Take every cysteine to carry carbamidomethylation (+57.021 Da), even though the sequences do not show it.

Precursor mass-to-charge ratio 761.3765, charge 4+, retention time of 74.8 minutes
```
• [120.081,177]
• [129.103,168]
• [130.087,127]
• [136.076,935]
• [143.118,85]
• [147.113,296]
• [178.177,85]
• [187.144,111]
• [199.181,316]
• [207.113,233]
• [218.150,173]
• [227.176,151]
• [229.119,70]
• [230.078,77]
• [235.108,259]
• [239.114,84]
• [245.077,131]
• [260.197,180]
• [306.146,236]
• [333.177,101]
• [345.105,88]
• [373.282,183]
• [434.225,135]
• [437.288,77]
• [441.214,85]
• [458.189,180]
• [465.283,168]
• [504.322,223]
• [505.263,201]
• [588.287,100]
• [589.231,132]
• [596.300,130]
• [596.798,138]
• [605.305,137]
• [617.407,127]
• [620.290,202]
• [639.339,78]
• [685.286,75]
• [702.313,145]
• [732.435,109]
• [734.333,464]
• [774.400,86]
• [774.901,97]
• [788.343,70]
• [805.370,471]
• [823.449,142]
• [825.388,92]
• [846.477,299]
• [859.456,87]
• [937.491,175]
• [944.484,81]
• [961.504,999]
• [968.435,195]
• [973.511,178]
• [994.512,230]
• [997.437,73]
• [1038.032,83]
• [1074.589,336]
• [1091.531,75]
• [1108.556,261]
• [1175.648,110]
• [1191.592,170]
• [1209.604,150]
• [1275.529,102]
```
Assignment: YAAYFAKKTEIFNIGLDEYANDATDAK (0.99)
Mods: none | Elemental formula: C139H204N32O45 | Precursor error: +3.6 ppm | Bonds covered: 14 of 26 | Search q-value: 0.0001 | Residues the ladder does not order: Y1-A2, Y4-N13, I14-G15, L16-D17
What each peak is: y1 147.11, y2 218.15, y3 333.18, y4 434.23, y5 505.26, y6 620.29, y7 734.33, y8 805.37, y9 968.44, b2 235.11, b3 306.15, b13(2+) 774.40, b15(2+) 859.46, b17(2+) 973.51, b18(2+) 1038.03, y1-H2O 129.10, y1-NH3 130.09, y8-NH3 788.34, a2 207.11, int. LD 229.12, int. ND 230.08, int. DE 245.08, immonium F 120.08, immonium Y 136.08, b13(2+)+i 774.90
Probable co-eluting peptide: IITHPNFNGNTLDNDIMLIK, 3+, precursor 761.73. Ions: b2 227.18, y2 260.20, y3 373.28, b4 465.28, y4 504.32, y5 617.41, y6 732.44, b7 823.45, y7 846.48, b8 937.49, y8 961.50, b9 994.51, y9 1074.59, b10 1108.56, b11 1209.60

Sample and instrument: Digestion of the proteins employed trypsin. Instrument: Orbitrap Fusion Lumos; fragmentation: HCD.